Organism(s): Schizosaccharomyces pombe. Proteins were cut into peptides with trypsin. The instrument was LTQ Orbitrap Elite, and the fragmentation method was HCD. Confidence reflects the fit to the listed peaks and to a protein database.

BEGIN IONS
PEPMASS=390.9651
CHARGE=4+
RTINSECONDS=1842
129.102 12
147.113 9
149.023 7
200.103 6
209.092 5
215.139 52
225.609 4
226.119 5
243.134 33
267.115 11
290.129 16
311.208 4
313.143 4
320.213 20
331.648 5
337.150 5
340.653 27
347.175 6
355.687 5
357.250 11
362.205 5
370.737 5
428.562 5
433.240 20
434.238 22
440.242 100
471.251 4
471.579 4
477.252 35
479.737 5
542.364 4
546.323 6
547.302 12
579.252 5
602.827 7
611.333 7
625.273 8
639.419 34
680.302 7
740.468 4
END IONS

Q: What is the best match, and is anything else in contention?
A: IEPQSHETPGKPLK, 0.99

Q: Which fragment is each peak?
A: {"147.113": "y1", "357.250": "y3", "542.364": "y5", "639.419": "y6", "320.213": "y6++", "740.468": "y7", "370.737": "y7++", "547.302": "y10++", "611.333": "y11++", "440.242": "y12+++", "243.134": "b2", "129.102": "y1-H2O", "215.139": "a2", "226.119": "int(PQ)", "579.252": "int(PQSHE)", "680.302": "int(PQSHET)"}

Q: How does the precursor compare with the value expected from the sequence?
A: With a calculated m/z of 390.9650, the error comes to +0.3 ppm.

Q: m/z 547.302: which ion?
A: The peak at m/z 547.302 is assigned to y10++, which represents the last 10 residues (SHETPGKPLK), charge 2+.

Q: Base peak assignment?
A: The ion y12+++ gives the peak at m/z 440.242; it corresponds to the last 12 residues (PQSHETPGKPLK), charge 3+.